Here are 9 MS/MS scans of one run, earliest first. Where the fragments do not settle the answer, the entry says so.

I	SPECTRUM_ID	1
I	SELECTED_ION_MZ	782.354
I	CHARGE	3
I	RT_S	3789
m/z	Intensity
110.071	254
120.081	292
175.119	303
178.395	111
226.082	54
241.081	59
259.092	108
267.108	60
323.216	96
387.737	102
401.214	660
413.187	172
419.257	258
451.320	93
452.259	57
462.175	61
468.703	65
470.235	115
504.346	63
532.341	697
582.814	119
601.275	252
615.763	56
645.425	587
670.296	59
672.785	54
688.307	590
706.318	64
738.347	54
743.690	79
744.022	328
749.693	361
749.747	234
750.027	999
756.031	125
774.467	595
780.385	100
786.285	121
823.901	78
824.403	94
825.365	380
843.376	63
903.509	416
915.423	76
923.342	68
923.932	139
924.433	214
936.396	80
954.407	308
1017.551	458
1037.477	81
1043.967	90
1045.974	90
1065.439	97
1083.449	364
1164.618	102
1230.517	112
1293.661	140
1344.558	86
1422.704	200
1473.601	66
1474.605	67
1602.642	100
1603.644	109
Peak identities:
175.12  y_1
401.21  y_3
786.29  y_6
923.34  y_7
462.18  y_7(2+)
419.26  b_1
532.34  b_2
645.43  b_3
774.47  b_4
903.51  b_5
1017.55  b_6
1164.62  b_7
1293.66  b_8
1422.70  b_9
780.39  b_10(2+)
823.90  b_11(2+)
470.24  y_4-H3PO4
601.28  y_5-H3PO4
688.31  y_6-H3PO4
825.37  y_7-H3PO4
413.19  y_7-H3PO4(2+)
954.41  y_8-H3PO4
1083.45  y_9-H3PO4
1230.52  y_10-H3PO4
615.76  y_10-H3PO4(2+)
1344.56  y_11-H3PO4
672.79  y_11-H3PO4(2+)
1473.60  y_12-H3PO4
1602.64  y_13-H3PO4
923.93  b_13-H3PO4(2+)
504.35  a_2
749.69  p-H3PO4(3+)
241.08  EE-H2O internal
259.09  EE internal
267.11  EH internal
110.07  imm. H
120.08  imm. F
824.40  b_11(2+) isotope
924.43  b_13-H3PO4(2+) isotope
1474.61  y_12-H3PO4 isotope
1603.64  y_13-H3PO4 isotope
ID: (tmtpro)-NLLEENFEEHSMS(ph)PER
Match confidence: 0.99
Close rivals: nothing close
Formula: C90[13C]7H151N24[15N]2O37PS
Theoretical neutral mass: 2344.0367 Da

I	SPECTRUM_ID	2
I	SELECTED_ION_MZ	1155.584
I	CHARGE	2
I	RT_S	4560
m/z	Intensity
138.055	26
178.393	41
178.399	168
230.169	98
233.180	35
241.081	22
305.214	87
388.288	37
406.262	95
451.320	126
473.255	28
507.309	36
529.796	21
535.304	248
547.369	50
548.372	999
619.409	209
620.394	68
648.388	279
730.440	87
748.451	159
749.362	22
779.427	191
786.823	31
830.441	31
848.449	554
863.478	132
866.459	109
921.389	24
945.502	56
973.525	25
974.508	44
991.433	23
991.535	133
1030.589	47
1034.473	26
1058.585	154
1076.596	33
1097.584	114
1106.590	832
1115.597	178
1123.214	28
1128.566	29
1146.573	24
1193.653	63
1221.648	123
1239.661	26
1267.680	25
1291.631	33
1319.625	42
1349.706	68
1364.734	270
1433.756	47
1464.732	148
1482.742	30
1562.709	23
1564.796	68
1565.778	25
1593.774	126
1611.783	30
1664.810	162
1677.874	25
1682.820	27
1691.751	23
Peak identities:
451.32  y_1
548.37  y_2
619.41  y_3
748.45  y_4
863.48  y_5
991.54  y_6
1267.68  y_8
1364.73  y_9
406.26  b_1
535.30  b_2
648.39  b_3
779.43  b_4
1319.63  b_8
1562.71  b_10
1691.75  b_11
730.44  y_4-H2O
973.53  y_6-H2O
974.51  y_6-NH3
1433.76  y_10-H3PO4
1564.80  y_11-H3PO4
1677.87  y_12-H3PO4
848.45  b_5-H3PO4
945.50  b_6-H3PO4
1058.59  b_7-H3PO4
1221.65  b_8-H3PO4
1349.71  b_9-H3PO4
1464.73  b_10-H3PO4
1593.77  b_11-H3PO4
1664.81  b_12-H3PO4
507.31  a_2
620.39  a_3
1291.63  a_8
1106.59  p-H3PO4(2+)
1146.57  p-H2O(2+)
305.21  cleaved tag
ID: (tmtpro)-TEIMS(ph)PLYQDEAPK(tmtpro)
Match confidence: 0.99
Close rivals: nothing close
Formula: C87[13C]14H163N18[15N]4O34PS
Theoretical neutral mass: 2309.1511 Da

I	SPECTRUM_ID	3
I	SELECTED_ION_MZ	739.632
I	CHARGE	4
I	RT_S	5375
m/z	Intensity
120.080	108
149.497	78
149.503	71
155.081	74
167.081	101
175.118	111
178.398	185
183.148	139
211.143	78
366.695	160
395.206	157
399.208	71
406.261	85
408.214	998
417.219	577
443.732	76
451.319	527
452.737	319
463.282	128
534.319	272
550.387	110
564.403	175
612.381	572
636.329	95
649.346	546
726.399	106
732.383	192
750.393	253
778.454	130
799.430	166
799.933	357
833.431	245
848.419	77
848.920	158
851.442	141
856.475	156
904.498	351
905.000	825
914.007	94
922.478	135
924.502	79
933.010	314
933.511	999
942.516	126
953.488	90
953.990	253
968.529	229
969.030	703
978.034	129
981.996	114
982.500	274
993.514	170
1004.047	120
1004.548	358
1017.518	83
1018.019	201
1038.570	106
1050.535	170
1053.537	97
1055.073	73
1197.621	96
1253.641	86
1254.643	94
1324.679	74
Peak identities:
175.12  y_1
612.38  y_6
848.42  y_14(2+)
953.49  y_16(2+)
982.00  y_17(2+)
1017.52  y_18(2+)
406.26  b_1
463.28  b_2
534.32  b_3
649.35  b_4
750.39  b_5
851.44  b_6
922.48  b_7
993.51  b_8
1050.54  b_9
778.45  y_8-H3PO4
1038.57  y_10-H3PO4
799.43  y_14-H3PO4(2+)
904.50  y_16-H3PO4(2+)
933.01  y_17-H3PO4(2+)
968.53  y_18-H3PO4(2+)
1004.05  y_19-H3PO4(2+)
732.38  b_5-H2O
833.43  b_6-H2O
120.08  imm. F
ID: (tmtpro)-TGADTTAAGPLFQQRPYPS(ph)PGAVLR
Match confidence: 0.99
Close rivals: nothing close
Formula: C122[13C]7H205N34[15N]2O41P
Theoretical neutral mass: 2954.4976 Da

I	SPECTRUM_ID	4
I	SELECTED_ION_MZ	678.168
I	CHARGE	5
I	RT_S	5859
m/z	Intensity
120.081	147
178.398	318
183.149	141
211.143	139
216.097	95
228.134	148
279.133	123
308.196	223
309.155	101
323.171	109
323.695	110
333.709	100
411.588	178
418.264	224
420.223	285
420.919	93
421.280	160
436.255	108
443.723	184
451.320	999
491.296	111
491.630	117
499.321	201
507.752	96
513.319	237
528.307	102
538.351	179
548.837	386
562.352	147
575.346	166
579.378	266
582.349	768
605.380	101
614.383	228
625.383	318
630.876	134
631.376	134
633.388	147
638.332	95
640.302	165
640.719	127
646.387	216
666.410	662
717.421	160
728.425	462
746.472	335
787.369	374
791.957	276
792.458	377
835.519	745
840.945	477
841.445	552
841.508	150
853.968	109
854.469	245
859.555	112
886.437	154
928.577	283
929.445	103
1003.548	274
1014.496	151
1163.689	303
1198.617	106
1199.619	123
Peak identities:
451.32  y_1
579.38  y_2
666.41  y_3
333.71  y_3(2+)
1199.62  y_8
853.97  y_13(2+)
840.95  b_9(2+)
562.35  y_2-NH3
1163.69  b_5-H3PO4
582.35  b_5-H3PO4(2+)
630.88  b_6-H3PO4(2+)
791.96  b_9-H3PO4(2+)
308.20  PPL internal
323.17  PPQ internal
420.22  PPPQ internal
421.28  PPLI internal
436.26  QPPL internal
646.39  PQPPLI internal
631.38  b_6-H3PO4(2+) isotope
792.46  b_9-H3PO4(2+) isotope
841.45  b_9(2+) isotope
ID: (tmtpro)-EVDK(tmtpro)T(ph)PPPQPPLISSMDSISQK(tmtpro)
Match confidence: 0.90
Close rivals: nothing close
Formula: C128[13C]21H248N29[15N]6O48PS
Theoretical neutral mass: 3385.8026 Da

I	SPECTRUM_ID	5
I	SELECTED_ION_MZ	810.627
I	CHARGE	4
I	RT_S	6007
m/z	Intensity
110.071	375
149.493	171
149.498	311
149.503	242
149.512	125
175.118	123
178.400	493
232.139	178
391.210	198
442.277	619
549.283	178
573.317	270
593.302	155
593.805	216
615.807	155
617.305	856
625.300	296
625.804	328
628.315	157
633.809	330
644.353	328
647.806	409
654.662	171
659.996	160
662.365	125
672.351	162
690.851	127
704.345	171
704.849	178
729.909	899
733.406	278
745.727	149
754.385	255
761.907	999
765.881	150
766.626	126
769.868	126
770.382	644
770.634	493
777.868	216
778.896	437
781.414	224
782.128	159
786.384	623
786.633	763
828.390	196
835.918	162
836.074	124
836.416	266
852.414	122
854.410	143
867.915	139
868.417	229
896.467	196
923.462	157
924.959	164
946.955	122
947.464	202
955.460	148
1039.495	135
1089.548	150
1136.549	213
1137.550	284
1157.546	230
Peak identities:
175.12  y_1
232.14  y_2
442.28  y_4
573.32  y_5
644.35  y_6
781.41  y_7
391.21  y_7(2+)
1039.50  y_9
1136.55  y_10
617.31  y_11(2+)
549.28  b_2
662.37  b_3
733.41  b_4
896.47  b_5
1157.55  b_7
647.81  b_8(2+)
704.35  b_9(2+)
777.87  b_10(2+)
867.92  y_16-H3PO4(2+)
110.07  imm. H
704.85  b_9(2+) isotope
868.42  y_16-H3PO4(2+) isotope
1137.55  y_10 isotope
ID: (tmtpro)-EDLAYM(ox)NHIM(ox)VSVS(ph)PPEEHAMPIGR
Match confidence: 0.80
Close rivals: (tmtpro)-EDLAYM(ox)NHIM(ox)VS(ph)VSPPEEHAMPIGR, probability 0.15
The fragments leave the site open.

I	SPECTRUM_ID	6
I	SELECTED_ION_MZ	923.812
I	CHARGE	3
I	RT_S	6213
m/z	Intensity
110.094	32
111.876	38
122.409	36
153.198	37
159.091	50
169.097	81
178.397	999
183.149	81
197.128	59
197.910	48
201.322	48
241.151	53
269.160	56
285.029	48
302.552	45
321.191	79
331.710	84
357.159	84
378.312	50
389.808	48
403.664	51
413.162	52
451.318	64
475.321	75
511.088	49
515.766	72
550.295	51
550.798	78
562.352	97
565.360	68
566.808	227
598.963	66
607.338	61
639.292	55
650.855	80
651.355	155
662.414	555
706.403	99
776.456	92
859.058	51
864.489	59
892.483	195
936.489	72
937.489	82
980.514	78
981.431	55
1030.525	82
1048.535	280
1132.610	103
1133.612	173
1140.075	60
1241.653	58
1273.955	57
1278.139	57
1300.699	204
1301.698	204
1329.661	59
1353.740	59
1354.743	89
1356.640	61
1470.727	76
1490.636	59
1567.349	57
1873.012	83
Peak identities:
451.32  y_1
565.36  y_2
662.41  y_3
331.71  y_3(2+)
776.46  y_4
936.49  y_5
1132.61  y_7
566.81  y_7(2+)
1300.70  y_9
650.86  y_9(2+)
475.32  b_2
562.35  b_3
706.40  b_5
892.48  b_6
1356.64  b_10
1048.54  b_8-H3PO4
864.49  a_6
357.16  PVC(cam) internal
639.29  PAPVC(cam)N internal
159.09  imm. W
937.49  y_5 isotope
1301.70  y_9 isotope
ID: (tmtpro)-GLSSGWSS(ph)PLLPAPVC(cam)NPNK(tmtpro)
Match confidence: 0.75
Close rivals: (tmtpro)-GLSSGWS(ph)SPLLPAPVC(cam)NPNK(tmtpro), probability 0.25
The fragments leave the site open.

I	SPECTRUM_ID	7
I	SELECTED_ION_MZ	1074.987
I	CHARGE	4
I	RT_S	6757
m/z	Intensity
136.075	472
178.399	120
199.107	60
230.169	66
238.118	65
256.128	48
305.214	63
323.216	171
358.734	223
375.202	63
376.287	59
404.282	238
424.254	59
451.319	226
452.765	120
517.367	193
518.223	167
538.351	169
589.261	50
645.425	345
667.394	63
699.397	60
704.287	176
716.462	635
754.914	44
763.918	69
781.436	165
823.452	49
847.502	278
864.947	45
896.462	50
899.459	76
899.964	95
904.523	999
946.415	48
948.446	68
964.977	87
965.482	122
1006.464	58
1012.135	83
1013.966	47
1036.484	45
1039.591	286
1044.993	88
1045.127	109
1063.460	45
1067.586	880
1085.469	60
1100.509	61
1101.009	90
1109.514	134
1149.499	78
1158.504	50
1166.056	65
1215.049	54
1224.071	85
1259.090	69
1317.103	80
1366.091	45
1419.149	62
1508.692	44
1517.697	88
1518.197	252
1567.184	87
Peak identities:
451.32  y_1
538.35  y_2
667.39  y_3
781.44  y_4
896.46  y_5
1063.46  y_6
404.28  b_1
517.37  b_2
645.43  b_3
716.46  b_4
847.50  b_5
904.52  b_6
1067.59  b_7
965.48  y_6-H3PO4
699.40  y_7-H3PO4(2+)
763.92  y_8-H3PO4(2+)
864.95  y_10-H3PO4(2+)
948.45  y_11-H3PO4(2+)
1013.97  y_12-H3PO4(2+)
1158.50  y_14-H3PO4(2+)
1215.05  y_15-H3PO4(2+)
376.29  a_1
1039.59  a_7
199.11  PT internal
238.12  PTG-H2O internal
256.13  PTG internal
518.22  PTGFD internal
589.26  PTGFDA internal
136.08  imm. Y
305.21  cleaved tag
ID: (tmtpro)-VLQAMGYPTGFDADIEC(cam)MS(ph)SDEK(tmtpro)S(ph)DNESK(tmtpro)
Match confidence: 0.90
Close rivals: (tmtpro)-VLQAMGYPTGFDADIEC(cam)MSS(ph)DEK(tmtpro)S(ph)DNESK(tmtpro), probability 0.05
The fragments leave the site open.
Formula: C157[13C]21H283N37[15N]6O68P2S3
Theoretical neutral mass: 4295.9173 Da

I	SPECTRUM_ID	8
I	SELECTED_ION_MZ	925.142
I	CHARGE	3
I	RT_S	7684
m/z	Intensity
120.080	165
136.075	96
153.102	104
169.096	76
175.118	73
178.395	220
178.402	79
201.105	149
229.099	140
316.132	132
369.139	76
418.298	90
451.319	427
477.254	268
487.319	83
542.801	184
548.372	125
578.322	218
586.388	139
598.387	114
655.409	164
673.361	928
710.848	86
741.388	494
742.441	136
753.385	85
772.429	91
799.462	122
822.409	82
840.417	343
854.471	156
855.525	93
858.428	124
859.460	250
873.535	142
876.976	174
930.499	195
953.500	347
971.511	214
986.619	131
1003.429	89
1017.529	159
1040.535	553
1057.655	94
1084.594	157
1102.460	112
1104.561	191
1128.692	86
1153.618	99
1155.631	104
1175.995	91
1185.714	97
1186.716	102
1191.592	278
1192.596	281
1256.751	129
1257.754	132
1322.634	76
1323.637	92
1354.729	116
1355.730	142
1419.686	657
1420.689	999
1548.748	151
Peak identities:
175.12  y_1
673.36  y_6
772.43  y_7
859.46  y_8
930.50  y_9
1017.53  y_10
1104.56  y_11
1191.59  y_12
1322.63  y_13
1419.69  y_14
418.30  b_1
858.43  b_5
971.51  b_6
1084.59  b_7
1155.63  b_8
1354.73  b_11
487.32  b_2-H3PO4
586.39  b_3-H3PO4
753.39  b_4-H2O
840.42  b_5-H2O
873.54  b_6-H3PO4
953.50  b_6-H2O
986.62  b_7-H3PO4
1057.66  b_8-H3PO4
1128.69  b_9-H3PO4
1185.71  b_10-H3PO4
1256.75  b_11-H3PO4
169.10  AP internal
201.11  PM-CO internal
229.10  PM internal
316.13  PMS internal
1186.72  b_10-H3PO4 isotope
1192.60  y_12 isotope
1257.75  b_11-H3PO4 isotope
1323.64  y_13 isotope
1355.73  b_11 isotope
1420.69  y_14 isotope
ID: (tmtpro)-LS(ph)VSSLLAAGAPMSSSASVPNLSSR
Match confidence: 0.98
Close rivals: nothing close
Formula: C108[13C]7H199N30[15N]2O42PS
Theoretical neutral mass: 2772.4054 Da

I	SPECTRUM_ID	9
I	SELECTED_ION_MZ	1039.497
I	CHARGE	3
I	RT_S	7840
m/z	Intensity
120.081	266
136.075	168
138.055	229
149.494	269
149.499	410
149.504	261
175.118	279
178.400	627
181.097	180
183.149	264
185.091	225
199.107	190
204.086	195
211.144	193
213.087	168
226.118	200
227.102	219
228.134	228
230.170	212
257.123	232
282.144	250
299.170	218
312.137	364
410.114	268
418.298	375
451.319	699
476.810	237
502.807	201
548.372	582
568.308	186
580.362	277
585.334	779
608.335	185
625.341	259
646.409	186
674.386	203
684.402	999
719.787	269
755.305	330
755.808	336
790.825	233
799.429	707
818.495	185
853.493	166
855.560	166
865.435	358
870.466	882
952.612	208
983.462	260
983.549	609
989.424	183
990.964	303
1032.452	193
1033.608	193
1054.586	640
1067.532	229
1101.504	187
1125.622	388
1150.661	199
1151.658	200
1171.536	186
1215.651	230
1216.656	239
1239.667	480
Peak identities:
175.12  y_1
585.33  y_5
684.40  y_6
799.43  y_7
870.47  y_8
983.55  y_9
1054.59  y_10
1125.62  y_11
1239.67  y_12
185.09  b_2
282.14  b_3
989.42  b_9
568.31  y_5-NH3
257.12  NAA internal
299.17  ALN internal
410.11  PMT(ph) internal
136.08  imm. Y
ID: (ac)-AAPMT(ph)PAARPEDYEAALNAALADVPELAR
Match confidence: 0.90
Close rivals: nothing close
Formula: C132H211N36O47PS
Theoretical neutral mass: 3115.4686 Da

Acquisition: Taxon: Homo sapiens. The sample: extract: phosphopeptide enrichment (Fe-NTA). The protease used was trypsin. The spectra come from Orbitrap Fusion Lumos, and fragmentation was by HCD.